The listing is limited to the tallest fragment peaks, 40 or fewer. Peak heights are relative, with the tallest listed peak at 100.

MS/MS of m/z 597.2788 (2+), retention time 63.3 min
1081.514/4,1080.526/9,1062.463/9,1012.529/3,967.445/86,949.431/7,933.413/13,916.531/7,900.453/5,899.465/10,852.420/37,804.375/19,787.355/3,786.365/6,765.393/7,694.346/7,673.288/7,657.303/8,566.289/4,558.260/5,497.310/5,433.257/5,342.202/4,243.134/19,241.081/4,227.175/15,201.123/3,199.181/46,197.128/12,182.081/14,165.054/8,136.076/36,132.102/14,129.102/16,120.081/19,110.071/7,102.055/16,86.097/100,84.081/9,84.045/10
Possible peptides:
* KPMEGNFEEI, 90%
Formula: C52H80N12O18S | Monoisotopic mass: 1192.5434 Da | Precursor error: -0.3 ppm | Cleavages seen: 4 of 9 | From protein: DNA damage-binding protein 1 (DDB1, Q16531) | Precursor neutral mass: 1192.543 Da | Residues the ladder does not order: K1-N6
Ion assignments:
1081.514/4 (?),1080.526/9 (?),1062.463/9 (b9),1012.529/3 (?),967.445/86 (?),949.431/7 (?),933.413/13 (b8),916.531/7 (?),900.453/5 (?),899.465/10 (?),852.420/37 (?),804.375/19 (b7),787.355/3 (?),786.365/6 (b7-H2O),765.393/7 (?),694.346/7 (?),673.288/7 (?),657.303/8 (b6),566.289/4 (?),558.260/5 (?),497.310/5 (?),433.257/5 (?),342.202/4 (?),243.134/19 (y2-H2O),241.081/4 (?),227.175/15 (?),201.123/3 (?),199.181/46 (?),197.128/12 (?),182.081/14 (?),165.054/8 (?),136.076/36 (?),132.102/14 (y1),129.102/16 (?),120.081/19 (F immonium),110.071/7 (?),102.055/16 (E immonium),86.097/100 (L/I immonium),84.081/9 (K-NH3 immonium),84.045/10 (E-H2O immonium)

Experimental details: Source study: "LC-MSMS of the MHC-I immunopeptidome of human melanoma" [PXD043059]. This sample is of Homo sapiens origin. Conditions of this sample: extract: MHC class I immunoprecipitated peptides. The spectra come from peptides that were not subjected to protease digestion. The instrument was orbitrap.